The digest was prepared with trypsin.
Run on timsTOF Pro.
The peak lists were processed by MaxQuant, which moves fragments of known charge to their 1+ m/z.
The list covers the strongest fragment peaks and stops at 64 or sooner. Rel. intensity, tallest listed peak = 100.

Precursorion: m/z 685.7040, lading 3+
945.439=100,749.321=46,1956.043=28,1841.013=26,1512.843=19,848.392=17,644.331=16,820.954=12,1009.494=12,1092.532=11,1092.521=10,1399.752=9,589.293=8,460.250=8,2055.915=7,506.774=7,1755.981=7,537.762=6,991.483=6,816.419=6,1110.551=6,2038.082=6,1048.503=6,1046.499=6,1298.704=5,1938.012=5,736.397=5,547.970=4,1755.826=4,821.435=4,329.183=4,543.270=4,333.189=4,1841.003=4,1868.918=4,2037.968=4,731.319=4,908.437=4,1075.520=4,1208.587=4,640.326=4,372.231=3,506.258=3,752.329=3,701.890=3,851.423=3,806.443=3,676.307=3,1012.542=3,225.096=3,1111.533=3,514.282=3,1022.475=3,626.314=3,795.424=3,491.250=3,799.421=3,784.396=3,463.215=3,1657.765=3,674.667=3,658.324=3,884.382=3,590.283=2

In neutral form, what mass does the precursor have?
It comes to 2054.090 Da, via (m/z − 1.00728) × 3.

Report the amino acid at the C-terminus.
Lysine, K.

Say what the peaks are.
y2 333.189, y5 644.331, y7 816.419, y9 1012.542, y9 2+ 506.774, y12 1298.704, y13 1399.752, y14 1512.843, y15 2+ 820.954, y17 1841.013, y18 1956.043, b5 543.270, y18-H2O 1938.012, SLQ internal 329.183

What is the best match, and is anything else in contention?
VDSLQLTGTKPVATPVDWK (confidence 99%)